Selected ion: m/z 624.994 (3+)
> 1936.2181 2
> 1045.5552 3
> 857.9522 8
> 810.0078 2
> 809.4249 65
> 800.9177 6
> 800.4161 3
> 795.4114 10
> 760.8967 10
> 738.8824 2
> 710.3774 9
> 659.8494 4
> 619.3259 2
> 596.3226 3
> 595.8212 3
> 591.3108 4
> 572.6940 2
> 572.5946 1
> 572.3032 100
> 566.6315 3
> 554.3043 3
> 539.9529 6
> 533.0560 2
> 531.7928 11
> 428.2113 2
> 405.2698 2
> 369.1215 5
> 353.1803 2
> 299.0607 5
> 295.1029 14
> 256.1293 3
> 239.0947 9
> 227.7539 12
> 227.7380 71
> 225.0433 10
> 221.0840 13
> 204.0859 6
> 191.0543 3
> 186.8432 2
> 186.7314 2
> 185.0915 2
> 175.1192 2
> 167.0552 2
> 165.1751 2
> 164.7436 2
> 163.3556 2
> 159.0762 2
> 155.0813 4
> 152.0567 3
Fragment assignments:
  572.3032 y(18)+++
  809.4249 y(17)++
  760.8967 y(16)++
  710.3774 y(15)++
  857.9522 y(18)++
  539.9529 y(17)+++
  800.9177 y(17)-NH3++
  256.1293 b(3)
  800.4161 y(17)-H2O++
  159.0762 b(2)
  353.1803 b(4)
  175.1192 y(1)
Possible identities: {"ASPPTLTSATASPTATATAR": "high"}
Molecular formula: C78H133N23O30
Intensity explained: 48%
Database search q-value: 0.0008
Stretches of unproven order: A1-S2, L6-A19

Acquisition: The sample was digested using trypsin. Fragmented by HCD.